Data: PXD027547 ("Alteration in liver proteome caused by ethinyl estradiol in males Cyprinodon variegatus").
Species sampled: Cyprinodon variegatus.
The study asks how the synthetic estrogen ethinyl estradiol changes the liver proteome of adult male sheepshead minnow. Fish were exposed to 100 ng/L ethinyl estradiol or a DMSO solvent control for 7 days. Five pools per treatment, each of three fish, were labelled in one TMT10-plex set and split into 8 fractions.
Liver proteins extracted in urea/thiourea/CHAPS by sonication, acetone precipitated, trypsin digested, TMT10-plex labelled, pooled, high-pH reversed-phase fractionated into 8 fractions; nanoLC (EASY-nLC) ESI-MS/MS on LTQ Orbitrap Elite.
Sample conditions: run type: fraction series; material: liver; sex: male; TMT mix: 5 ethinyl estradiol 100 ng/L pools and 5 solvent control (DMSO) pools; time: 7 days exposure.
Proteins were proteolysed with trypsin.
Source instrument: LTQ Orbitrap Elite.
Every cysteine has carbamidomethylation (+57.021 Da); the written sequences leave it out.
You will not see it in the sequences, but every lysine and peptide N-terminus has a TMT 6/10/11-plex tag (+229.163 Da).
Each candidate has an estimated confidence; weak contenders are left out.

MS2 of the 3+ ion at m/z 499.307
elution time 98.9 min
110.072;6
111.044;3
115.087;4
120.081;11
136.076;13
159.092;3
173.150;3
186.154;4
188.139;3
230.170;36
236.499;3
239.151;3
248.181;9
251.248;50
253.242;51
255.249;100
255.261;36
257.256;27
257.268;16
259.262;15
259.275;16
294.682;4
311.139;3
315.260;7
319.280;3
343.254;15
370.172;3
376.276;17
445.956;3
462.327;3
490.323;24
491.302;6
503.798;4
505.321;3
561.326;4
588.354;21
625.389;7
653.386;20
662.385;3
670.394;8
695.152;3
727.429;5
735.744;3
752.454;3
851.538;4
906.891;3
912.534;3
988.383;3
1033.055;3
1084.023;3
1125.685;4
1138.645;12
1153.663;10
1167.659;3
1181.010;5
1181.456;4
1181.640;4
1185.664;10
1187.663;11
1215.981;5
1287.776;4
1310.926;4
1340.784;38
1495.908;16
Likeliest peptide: LFYVRPDK, confident, 99%
PTMs: only the fixed ones
Precursor neutral mass: 1494.899 Da
Peak assignments:
m/z 230.170: whole tag
m/z 490.323: b2+
m/z 588.354: y3+
m/z 653.386: b3+
m/z 376.276: y1+
m/z 1495.908: prec+
m/z 343.254: b1+
m/z 136.076: imm(Y)
m/z 120.081: imm(F)
m/z 1153.663: y7+
m/z 315.260: a1+
m/z 625.389: a3+
m/z 491.302: y2+
m/z 727.429: y4-NH3+
m/z 294.682: y3++
m/z 503.798: y6++
m/z 462.327: a2+
m/z 752.454: b4+